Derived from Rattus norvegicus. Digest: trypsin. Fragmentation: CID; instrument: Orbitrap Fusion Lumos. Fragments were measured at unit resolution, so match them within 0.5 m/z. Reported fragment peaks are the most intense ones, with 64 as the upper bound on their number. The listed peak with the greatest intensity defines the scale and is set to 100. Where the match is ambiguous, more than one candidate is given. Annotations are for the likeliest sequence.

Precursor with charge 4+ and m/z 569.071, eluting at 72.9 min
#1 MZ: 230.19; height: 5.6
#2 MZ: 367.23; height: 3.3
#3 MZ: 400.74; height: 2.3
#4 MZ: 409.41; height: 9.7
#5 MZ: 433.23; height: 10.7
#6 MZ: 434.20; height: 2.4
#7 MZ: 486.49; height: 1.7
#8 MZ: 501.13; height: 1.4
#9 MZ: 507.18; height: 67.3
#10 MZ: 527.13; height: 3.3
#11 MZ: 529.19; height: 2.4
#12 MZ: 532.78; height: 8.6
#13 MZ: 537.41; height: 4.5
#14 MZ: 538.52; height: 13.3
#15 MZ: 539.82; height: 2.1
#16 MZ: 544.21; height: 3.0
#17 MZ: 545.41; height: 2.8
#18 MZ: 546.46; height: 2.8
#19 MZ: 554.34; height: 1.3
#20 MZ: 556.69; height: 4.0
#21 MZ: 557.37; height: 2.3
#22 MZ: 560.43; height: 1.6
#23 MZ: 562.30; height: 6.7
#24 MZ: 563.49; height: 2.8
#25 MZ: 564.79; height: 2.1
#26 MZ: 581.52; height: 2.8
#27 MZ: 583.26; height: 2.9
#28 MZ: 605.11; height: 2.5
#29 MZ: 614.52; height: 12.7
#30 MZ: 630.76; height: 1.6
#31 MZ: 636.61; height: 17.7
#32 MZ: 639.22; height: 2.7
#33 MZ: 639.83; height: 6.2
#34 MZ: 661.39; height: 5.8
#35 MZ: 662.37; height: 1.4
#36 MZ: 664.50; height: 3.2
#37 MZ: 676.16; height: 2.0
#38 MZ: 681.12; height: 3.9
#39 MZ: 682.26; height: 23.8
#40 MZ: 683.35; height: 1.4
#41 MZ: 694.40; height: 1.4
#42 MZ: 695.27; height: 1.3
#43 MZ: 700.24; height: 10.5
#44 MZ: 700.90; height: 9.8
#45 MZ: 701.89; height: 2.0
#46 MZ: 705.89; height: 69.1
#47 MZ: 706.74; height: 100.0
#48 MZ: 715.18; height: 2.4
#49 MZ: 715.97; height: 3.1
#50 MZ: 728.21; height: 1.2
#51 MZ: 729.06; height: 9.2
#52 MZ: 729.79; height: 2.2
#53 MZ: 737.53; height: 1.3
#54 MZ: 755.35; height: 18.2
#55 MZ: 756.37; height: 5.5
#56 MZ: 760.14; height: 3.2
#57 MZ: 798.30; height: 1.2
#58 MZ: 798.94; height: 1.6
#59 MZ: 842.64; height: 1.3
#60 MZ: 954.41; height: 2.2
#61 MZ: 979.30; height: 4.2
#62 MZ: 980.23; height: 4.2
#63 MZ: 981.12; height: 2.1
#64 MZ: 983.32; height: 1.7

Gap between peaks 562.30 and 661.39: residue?
The residue matching the gap of 99.09 is valine (V), residue mass 99.07.

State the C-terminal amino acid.
Lysine, symbol K.

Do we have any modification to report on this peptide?
Yes. Modification(s): a TMT 6/10/11-plex tag on the N-terminus, carbamidomethylation on C2, a TMT 6/10/11-plex tag on K5 and a TMT 6/10/11-plex tag on K13.

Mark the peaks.
ion	m/z
b1	367.23
y5 2+	409.41
y2	433.23
y2 iso1	434.20
y9 3+	507.18
y3	562.30
y3 iso1	563.49
y8 2+	581.52
b11 3+	614.52
y12 3+	636.61
y4	661.39
y4 iso1	662.37
b7 2+	664.50
b8 2+	729.06
b4	755.35
b4 iso1	756.37
y9 2+	760.14

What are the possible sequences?
[+229.1629]-HC[+57.0215]IDK[+229.1629]SQERVEGK[+229.1629]
Chance of being right: 0.99